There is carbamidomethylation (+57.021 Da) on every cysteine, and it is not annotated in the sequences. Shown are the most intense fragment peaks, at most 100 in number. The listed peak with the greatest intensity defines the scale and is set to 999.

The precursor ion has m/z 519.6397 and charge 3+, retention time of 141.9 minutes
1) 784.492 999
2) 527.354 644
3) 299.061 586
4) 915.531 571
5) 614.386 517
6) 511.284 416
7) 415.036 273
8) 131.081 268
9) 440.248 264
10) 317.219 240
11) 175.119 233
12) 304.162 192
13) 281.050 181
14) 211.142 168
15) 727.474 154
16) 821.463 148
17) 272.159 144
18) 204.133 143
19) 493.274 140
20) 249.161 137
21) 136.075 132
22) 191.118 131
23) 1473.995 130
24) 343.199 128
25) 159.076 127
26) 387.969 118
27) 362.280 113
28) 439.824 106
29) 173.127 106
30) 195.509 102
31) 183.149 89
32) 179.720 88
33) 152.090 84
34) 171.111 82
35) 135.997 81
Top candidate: SALASVIMGLSPILGK, probability 0.99
Modified residues: none; Share of listed intensity explained: 58%; Bond coverage: 10 of 15; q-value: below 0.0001; From protein: Serine/threonine-protein phosphatase 2A 65 kDa regulatory subunit A alpha isoform (PPP2R1A, P30153); Residues: 343-358; Neutral mass: 1555.897 Da; Residues the ladder does not order: S1-A2, S5-I7, P12-I13, G15-K16
Assignments:
a2	131.081
b2	159.076
internal GL	171.111
internal PI-CO	183.149
y2	204.133
internal PI	211.142
b3	272.159
y3	317.219
b4	343.199
b6-H2O	511.284
y5	527.354
y6	614.386
y7	727.474
y8	784.492
y9	915.531

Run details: organism=Homo sapiens. Recorded for this sample: material: retinal pigment epithelium, organelle-enriched fraction; clinical group: no AMD (Minnesota Grading System stage 1). Proteins were subjected to digestion with trypsin. Instrument = Orbitrap Fusion Lumos.